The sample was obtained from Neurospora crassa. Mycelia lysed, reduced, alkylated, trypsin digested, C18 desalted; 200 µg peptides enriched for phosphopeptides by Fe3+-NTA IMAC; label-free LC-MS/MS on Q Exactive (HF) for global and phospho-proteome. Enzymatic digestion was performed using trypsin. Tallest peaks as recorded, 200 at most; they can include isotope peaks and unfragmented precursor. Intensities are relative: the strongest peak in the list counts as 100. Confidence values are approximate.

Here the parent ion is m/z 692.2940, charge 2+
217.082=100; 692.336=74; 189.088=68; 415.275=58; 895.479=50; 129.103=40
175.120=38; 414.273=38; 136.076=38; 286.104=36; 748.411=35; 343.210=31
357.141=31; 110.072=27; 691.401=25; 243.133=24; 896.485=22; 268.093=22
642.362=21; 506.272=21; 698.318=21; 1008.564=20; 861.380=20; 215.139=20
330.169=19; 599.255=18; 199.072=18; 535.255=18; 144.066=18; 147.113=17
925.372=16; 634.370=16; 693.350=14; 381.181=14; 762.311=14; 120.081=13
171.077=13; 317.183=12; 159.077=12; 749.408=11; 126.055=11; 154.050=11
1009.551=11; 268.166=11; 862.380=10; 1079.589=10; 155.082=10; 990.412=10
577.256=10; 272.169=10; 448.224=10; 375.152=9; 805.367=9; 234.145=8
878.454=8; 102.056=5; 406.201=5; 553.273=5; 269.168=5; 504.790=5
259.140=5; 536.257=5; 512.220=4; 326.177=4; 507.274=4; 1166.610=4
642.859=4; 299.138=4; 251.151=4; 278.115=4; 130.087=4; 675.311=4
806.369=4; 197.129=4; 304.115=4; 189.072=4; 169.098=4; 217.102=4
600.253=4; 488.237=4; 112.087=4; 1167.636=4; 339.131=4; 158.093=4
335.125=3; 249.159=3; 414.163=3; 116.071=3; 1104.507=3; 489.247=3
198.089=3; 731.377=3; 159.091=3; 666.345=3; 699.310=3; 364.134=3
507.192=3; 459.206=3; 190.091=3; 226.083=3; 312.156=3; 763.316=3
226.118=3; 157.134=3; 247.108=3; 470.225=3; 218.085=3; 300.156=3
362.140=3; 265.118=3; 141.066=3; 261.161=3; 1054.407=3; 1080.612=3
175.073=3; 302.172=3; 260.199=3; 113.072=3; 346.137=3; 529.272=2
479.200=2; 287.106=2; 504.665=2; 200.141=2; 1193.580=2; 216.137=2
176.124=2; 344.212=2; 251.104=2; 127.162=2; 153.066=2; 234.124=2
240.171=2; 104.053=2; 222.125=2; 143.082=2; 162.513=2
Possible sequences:
1. SELEYYSMM[Oxidation]SK | fairly confident
Modified residues: oxidation on M9
Elemental formula: C59H90N12O22S2
Monoisotopic mass: 1382.5734 Da
Precursor mass error: +0.0 ppm
Intensity explained: 33%
Backbone bonds with an ion: 9 of 10
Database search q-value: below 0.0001
Neutral mass: 1382.573 Da
Residues whose order the peaks leave open: S1-E2
Ion assignments: b2 (217.082), a2 (189.088), y1-H2O (129.103), immonium Y (136.076), y6-CH4SO (698.318), y7-CH4SO (861.380), b3 (330.169), y5 (599.255), b2-H2O (199.072), y5-CH4SO (535.255), y1 (147.113), y7 (925.372), y3 (381.181), y6 (762.311), y3-CH4SO (317.183), y7-CH4SO isotope (862.380), y4-CH4SO (448.224), y2 (234.145), immonium E (102.056), y5-CH4SO isotope (536.257), y4 (512.220), y1-NH3 (130.087), y5 isotope (600.253), YYS internal (414.163), b4 (459.206), a2 isotope (190.091), b3-H2O (312.156), y6 isotope (763.316), b2 isotope (218.085), y8 (1054.407), a3 (302.172), y2-H2O (216.137), immonium M (104.053)